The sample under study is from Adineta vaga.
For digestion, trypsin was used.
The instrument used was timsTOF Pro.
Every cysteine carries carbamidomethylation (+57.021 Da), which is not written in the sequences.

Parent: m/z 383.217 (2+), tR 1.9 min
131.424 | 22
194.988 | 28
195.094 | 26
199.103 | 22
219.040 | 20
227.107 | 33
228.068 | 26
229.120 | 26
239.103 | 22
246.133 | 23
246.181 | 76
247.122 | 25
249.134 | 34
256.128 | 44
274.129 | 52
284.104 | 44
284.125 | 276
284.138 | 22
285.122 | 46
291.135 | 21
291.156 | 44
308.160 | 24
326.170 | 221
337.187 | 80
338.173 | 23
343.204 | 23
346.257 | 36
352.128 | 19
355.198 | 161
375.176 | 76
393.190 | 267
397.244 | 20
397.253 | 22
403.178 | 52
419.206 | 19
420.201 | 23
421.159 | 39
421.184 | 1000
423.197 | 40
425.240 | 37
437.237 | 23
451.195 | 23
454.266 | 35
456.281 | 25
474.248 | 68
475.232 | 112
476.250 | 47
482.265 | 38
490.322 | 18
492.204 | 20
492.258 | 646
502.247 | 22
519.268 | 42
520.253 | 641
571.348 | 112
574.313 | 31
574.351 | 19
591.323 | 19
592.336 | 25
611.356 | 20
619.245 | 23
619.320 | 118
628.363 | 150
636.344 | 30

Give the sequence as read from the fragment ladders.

In neutral form, the 2+ precursor at m/z 383.217 has a mass of 764.419 Da.

Starting from water plus a proton (19.018), the y series reads from the C-terminus:
y2 246.181: +227.163 = tentatively K + V, order unknown
y? 571.348: +325.167 = residues left unassigned
y? 628.363: +57.015 = G
What remains between the final y ion and the whole peptide (MH+)? 137.06 = H

For the b series, read from the N-terminus and start from a proton (1.007):
b? 421.184: +420.177 = residues left unassigned
b? 520.253: +99.069 = V
b? 619.320: +99.067 = V
From: last b ion; to: whole peptide (MH+ - H2O); difference: 128.10 = K

Across the two ladders, b 421.184 to the complement of y 571.348: 226.10 = tentatively E + P, order unknown

Putting the steps together: HG(226.10 Da)VVK. This is not a full sequence.

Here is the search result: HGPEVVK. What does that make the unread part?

- PE: calculated 226.095, observed 226.10
Calculated mass 764.418 Da; observed 764.419 Da.

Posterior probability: 0.95
Peak assignments: 229.120 (internal EV), 246.181 (y(2)), 274.129 (b(3)-H2O), 284.125 (internal GPE), 308.160 (internal PEV-H2O), 326.170 (internal PEV), 393.190 (a(4)), 403.178 (b(4)-H2O), 421.184 (b(4)), 425.240 (internal PEVV), 456.281 (y(4)-H2O), 492.258 (a(5)), 502.247 (b(5)-H2O), 520.253 (b(5)), 571.348 (y(5)), 591.323 (a(6)), 619.320 (b(6)), 628.363 (y(6))